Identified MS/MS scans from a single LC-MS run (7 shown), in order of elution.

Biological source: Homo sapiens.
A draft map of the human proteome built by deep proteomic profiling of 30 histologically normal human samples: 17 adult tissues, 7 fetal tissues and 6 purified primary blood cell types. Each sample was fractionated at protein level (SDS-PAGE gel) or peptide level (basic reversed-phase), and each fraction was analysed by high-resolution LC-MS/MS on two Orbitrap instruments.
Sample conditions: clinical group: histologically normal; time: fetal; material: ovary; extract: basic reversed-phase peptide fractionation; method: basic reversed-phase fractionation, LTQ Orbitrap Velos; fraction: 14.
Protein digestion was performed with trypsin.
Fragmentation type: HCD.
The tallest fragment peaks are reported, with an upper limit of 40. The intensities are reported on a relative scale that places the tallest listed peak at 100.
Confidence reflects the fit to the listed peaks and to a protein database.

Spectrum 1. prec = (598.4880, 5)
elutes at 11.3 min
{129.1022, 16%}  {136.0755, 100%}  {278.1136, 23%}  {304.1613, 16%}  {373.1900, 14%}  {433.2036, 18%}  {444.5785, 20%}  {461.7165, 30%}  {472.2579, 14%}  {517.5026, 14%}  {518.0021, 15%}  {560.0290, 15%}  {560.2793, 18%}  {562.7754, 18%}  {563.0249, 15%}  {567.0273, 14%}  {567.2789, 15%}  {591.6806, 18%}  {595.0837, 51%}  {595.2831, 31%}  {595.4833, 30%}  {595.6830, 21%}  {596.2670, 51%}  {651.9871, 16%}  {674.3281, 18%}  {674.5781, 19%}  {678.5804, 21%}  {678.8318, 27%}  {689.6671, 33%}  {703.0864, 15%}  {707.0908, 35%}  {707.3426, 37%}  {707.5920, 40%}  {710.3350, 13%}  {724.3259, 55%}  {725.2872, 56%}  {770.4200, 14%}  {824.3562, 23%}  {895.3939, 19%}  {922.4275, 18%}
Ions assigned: {"304.16": "y2 +ER", "433.20": "y3 +E", "596.27": "y4 +Y", "724.33": "y5 +Q", "922.43": "y7 +PT", "461.72": "y7^2", "278.11": "b2 +YN", "689.67": "b18^3", "595.08": "p-NH3^5", "136.08": "imm Y", "595.28": "p-NH3^5 iso1", "595.48": "p-NH3^5 iso2", "595.68": "p-NH3^5 iso3"}
Top candidate: YNEESQKHAALSLSKEHNPTQYEER 0.90

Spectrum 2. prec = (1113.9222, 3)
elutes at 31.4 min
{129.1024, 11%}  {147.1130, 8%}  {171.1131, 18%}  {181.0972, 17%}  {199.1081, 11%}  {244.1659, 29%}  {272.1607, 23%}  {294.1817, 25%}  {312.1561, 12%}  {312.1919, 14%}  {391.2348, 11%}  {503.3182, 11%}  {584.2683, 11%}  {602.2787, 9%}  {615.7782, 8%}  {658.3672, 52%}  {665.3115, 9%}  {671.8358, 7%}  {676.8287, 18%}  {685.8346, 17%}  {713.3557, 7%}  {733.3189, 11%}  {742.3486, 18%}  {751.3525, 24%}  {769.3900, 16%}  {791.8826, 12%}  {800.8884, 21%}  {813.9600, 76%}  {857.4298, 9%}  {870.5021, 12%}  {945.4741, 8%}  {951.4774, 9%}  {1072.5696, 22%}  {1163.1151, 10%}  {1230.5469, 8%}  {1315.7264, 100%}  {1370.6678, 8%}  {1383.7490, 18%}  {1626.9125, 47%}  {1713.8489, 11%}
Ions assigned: {"147.11": "y1 +K", "244.17": "y2 +P", "391.23": "y3 +F", "1315.73": "y11", "658.37": "y11^2", "1626.91": "y14 +PTI", "813.96": "y14^2", "870.50": "y15^2 +L", "171.11": "b2 +VA", "272.16": "b3 +T", "769.39": "b7", "1370.67": "b13", "685.83": "b13^2", "751.35": "b14^2 +M", "800.89": "b15^2 +V", "1713.85": "b16 +L", "857.43": "b16^2", "129.10": "y1-H2O", "584.27": "b11-NH3^2", "676.83": "b13-H2O^2", "742.35": "b14-H2O^2", "791.88": "b15-H2O^2", "181.10": "internal TP-H2O", "199.11": "internal TP", "294.18": "internal LPT-H2O", "312.16": "internal PVD", "312.19": "internal LPT"}
Top candidate: VATPVDWKDGDSVMVLPTIPEEEAKKLFPK 0.90

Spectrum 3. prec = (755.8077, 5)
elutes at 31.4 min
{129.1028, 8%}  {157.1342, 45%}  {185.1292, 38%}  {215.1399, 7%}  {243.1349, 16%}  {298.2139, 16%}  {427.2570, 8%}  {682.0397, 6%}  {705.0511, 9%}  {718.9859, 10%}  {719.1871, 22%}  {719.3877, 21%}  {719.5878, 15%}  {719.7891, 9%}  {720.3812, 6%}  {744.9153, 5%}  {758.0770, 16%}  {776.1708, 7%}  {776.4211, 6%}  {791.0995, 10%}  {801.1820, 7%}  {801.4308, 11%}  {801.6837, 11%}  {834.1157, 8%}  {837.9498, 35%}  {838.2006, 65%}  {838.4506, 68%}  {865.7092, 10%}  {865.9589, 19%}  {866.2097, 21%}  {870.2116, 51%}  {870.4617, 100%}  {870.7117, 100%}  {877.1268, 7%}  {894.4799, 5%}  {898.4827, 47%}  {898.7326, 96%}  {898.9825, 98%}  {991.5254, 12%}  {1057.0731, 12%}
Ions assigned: {"682.04": "y17^3", "720.38": "y18^3 +D", "758.08": "y19^3 +I", "791.10": "y20^3 +V", "834.12": "y21^3 +E", "877.13": "y22^3 +E", "991.53": "y25^3 +PFV", "718.99": "y30^5", "185.13": "b2 +AL", "298.21": "b3 +I", "427.26": "b4 +E", "129.10": "y1-H2O", "157.13": "a2", "719.19": "y30^5 iso1", "719.39": "y30^5 iso2", "719.59": "y30^5 iso3"}
Top candidate: ALIEFTKPFVEEVIDNKENSLENEKLKDELLK 0.90

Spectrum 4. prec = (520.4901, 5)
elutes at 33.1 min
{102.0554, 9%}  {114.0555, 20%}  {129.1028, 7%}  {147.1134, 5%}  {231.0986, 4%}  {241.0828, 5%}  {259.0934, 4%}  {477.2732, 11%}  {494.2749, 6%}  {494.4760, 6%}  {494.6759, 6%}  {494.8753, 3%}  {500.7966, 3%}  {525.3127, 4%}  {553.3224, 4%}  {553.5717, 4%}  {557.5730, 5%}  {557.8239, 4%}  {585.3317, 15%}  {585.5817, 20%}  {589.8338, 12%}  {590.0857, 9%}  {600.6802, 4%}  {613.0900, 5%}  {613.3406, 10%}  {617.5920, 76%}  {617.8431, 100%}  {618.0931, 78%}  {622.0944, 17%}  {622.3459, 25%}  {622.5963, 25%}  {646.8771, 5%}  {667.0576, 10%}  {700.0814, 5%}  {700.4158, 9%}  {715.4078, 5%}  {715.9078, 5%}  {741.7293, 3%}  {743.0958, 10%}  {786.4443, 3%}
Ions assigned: {"147.11": "y1 +K", "646.88": "y10^2", "715.41": "y11^2 +H", "477.27": "y11^3", "600.68": "y14^3 +LEK", "667.06": "y16^3 +AK", "700.08": "y17^3 +V", "743.10": "y18^3 +E", "114.06": "b1 +[+42.0106]-A", "129.10": "y1-H2O", "102.06": "imm E", "700.42": "y17^3 iso1", "715.91": "y11^2 iso1"}
Top candidate: [+42.0106]-AEEEVAKLEKHLMLLRQEYVK 0.90

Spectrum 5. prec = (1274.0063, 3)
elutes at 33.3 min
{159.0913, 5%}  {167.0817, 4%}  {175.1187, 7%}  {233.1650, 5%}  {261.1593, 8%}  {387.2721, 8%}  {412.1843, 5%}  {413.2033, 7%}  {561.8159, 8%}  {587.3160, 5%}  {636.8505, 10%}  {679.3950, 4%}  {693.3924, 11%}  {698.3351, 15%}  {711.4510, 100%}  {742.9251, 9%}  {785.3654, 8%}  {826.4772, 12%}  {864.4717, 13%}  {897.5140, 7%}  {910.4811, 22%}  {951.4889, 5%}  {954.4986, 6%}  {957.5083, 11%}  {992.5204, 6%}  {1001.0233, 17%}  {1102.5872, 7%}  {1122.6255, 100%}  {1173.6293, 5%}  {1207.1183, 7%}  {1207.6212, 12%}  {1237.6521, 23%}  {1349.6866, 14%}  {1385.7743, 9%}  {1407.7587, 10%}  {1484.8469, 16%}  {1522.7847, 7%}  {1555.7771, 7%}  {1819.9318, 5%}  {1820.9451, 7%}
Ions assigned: {"175.12": "y1 +R", "387.27": "y3 +LV", "711.45": "y6 +PQV", "826.48": "y7 +D", "897.51": "y8 +A", "1122.63": "y10 +PQ", "561.82": "y10^2", "1237.65": "y11 +D", "1407.76": "y13 +GL", "1522.78": "y14 +D", "910.48": "y17^2 +PSL", "261.16": "b2 +FL", "1102.59": "b9", "1173.63": "b10 +A", "587.32": "b10^2", "636.85": "b11^2 +V", "1385.77": "b12 +L", "693.39": "b12^2", "1484.85": "b13 +V", "742.93": "b13^2", "864.47": "b16^2 +GGE", "957.51": "b17^2 +W", "1001.02": "b18^2 +S", "1207.12": "b22^2", "1349.69": "b25^2 +GLD", "992.52": "b18-NH3^2", "233.17": "a2", "412.18": "internal DPQA", "413.20": "internal PSLD", "159.09": "imm W", "1207.62": "b22^2 iso1"}
Top candidate: FLLGRKEEEAVLVGGEWSPSLDGLDPQADPQVLVR 0.99

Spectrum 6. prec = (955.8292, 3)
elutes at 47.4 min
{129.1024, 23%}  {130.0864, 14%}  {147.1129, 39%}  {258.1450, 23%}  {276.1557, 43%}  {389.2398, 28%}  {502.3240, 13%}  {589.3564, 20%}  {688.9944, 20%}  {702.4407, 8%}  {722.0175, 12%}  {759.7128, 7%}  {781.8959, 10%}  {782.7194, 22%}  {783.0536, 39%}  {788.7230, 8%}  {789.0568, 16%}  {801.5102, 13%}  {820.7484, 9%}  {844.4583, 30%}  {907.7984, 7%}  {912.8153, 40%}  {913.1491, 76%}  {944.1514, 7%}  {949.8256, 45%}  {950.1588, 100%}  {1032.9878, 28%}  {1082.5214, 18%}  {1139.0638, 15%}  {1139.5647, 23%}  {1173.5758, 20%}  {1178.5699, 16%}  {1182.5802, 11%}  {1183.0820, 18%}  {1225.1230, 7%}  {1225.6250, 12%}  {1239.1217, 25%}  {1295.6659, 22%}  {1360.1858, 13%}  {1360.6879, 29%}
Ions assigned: {"147.11": "y1 +K", "276.16": "y2 +E", "389.24": "y3 +L", "502.32": "y4 +L", "589.36": "y5 +S", "702.44": "y6 +L", "801.51": "y7 +V", "844.46": "y14^2", "912.82": "y22^3", "1178.57": "b9", "781.90": "b12^2 +LRD", "1032.99": "b16^2", "1082.52": "b17^2 +V", "1139.06": "b18^2 +L", "1182.58": "b19^2 +S", "1239.12": "b20^2 +L", "1295.67": "b21^2 +L", "1360.19": "b22^2 +E", "129.10": "y1-H2O", "130.09": "y1-NH3", "258.15": "y2-H2O", "1173.58": "y10-NH3", "949.83": "p-H2O^3", "950.16": "p-NH3^3", "913.15": "y22^3 iso1", "1139.56": "b18^2 iso1", "1183.08": "b19^2 iso1", "1360.69": "b22^2 iso1"}
Top candidate: EYREKIETELRDIC[+57.0215]NDVLSLLEK 0.90

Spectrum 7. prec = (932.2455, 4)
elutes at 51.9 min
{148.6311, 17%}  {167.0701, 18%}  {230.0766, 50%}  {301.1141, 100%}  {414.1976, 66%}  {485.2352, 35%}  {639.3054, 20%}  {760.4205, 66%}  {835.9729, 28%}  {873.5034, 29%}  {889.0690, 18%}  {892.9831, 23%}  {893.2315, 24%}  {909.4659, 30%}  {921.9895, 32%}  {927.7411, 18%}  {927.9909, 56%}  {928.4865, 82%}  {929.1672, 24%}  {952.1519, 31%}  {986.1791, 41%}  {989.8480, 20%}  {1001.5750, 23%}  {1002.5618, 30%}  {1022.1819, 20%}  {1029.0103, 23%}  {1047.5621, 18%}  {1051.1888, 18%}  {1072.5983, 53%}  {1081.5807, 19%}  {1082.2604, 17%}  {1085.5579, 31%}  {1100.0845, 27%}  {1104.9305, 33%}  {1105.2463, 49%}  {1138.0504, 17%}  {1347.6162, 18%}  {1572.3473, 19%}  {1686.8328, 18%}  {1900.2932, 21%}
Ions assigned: {"760.42": "y8", "873.50": "y9 +L", "1072.60": "y11 +AQ", "892.98": "y17^2", "1100.08": "y21^2", "986.18": "y28^3", "1047.56": "y30^3 +AL", "1104.93": "y32^3 +AT", "230.08": "b2 +[+43.0058]-DA", "301.11": "b3 +A", "414.20": "b4 +L", "485.24": "b5 +A", "1029.01": "b20^2", "1085.56": "b21^2 +L", "639.31": "b7-H2O", "927.74": "p-H2O^4", "927.99": "p-NH3^4"}
Top candidate: [+43.0058]-DAALATALGDKKSLEGDLEDLKDQIAQLEASLAAAK 0.90